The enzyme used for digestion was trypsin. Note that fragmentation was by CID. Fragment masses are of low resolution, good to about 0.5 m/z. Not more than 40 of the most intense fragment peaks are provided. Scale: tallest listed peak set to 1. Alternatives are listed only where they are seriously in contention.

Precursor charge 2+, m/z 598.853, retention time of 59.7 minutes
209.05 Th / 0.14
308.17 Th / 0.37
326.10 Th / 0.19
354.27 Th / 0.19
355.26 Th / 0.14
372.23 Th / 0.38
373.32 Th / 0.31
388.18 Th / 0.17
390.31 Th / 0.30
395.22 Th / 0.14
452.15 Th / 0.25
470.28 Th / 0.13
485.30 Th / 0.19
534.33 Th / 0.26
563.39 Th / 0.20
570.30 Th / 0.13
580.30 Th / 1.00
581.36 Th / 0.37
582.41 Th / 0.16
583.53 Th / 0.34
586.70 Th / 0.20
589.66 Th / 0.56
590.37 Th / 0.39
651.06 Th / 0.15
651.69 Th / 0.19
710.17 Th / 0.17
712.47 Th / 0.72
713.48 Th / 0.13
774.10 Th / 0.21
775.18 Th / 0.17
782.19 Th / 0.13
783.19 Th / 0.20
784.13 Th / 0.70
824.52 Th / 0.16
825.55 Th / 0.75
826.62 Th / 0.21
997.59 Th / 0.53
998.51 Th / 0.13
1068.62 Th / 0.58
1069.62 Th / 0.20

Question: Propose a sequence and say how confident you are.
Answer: KAGDIIPEVVR
Posterior probability: 99%

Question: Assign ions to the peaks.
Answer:
580.30,b6-H2O+
825.55,y7+
712.47,y6+
1068.62,y10+
589.66,p-H2O++
997.59,y9+
372.23,b4+
581.36,b6-H2O+ isotope
373.32,y3+
826.62,y7+ isotope
1069.62,y10+ isotope
485.30,b5+
354.27,b4-H2O+
824.52,b8+
713.48,y6+ isotope
998.51,y9+ isotope

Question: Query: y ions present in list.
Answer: y3, y6, y7, y9 and y10.